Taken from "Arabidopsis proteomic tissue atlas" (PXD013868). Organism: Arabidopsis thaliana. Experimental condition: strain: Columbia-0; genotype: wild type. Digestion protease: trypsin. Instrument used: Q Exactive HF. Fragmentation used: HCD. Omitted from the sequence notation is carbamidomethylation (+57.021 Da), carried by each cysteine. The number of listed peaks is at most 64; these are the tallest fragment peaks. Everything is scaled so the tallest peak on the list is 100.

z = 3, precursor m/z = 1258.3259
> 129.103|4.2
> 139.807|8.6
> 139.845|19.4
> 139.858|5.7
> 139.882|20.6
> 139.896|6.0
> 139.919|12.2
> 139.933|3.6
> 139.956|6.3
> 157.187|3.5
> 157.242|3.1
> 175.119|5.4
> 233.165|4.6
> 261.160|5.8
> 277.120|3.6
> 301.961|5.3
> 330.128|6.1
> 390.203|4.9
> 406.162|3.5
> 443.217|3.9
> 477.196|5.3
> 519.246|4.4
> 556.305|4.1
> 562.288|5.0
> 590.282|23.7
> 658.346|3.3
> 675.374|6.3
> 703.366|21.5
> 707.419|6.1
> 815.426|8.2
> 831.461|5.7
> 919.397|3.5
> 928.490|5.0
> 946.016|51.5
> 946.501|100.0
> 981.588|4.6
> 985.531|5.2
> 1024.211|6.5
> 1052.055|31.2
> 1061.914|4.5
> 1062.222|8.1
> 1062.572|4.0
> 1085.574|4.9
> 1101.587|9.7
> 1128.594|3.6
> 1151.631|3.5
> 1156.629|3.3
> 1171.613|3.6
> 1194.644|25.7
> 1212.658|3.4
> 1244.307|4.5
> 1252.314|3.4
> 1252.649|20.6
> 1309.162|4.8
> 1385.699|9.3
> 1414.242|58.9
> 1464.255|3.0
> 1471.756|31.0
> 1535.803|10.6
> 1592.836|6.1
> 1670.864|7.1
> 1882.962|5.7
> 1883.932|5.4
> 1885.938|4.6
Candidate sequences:
1. LFEEALKDPLNDSVVPDGYQEYLRPVLQQQLR: 0.90
Molecular formula: C170H266N44O53
Precursor error: +2.3 ppm
Explained intensity: 58%
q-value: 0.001
Protein: Peroxisomal acyl-coenzyme A oxidase 1 (ACX1, O65202)
Location: 629-660
Precursor neutral mass: 3771.956 Da
Matched peaks:
y1	175.12
y8	981.59
y11++	707.42
y15++	946.02
y17++	1052.06
y18++	1101.59
y20++	1194.64
y22++	1309.16
y24++	1414.24
y25++	1471.76
y26++	1535.80
y29+++	1128.59
y30+++	1171.61
b2	261.16
b3	390.20
b4	519.25
b5	590.28
b6	703.37
b7	831.46
b10	1156.63
b12	1385.70
b15	1670.86
b17	1882.96
a2	233.17
a5	562.29
a6	675.37
prec-H2O+++	1252.31
prec-NH3+++	1252.65
int(FE)	277.12
int(EEA)	330.13
int(FEE)	406.16
int(EEAL)	443.22
int(FEEA)	477.20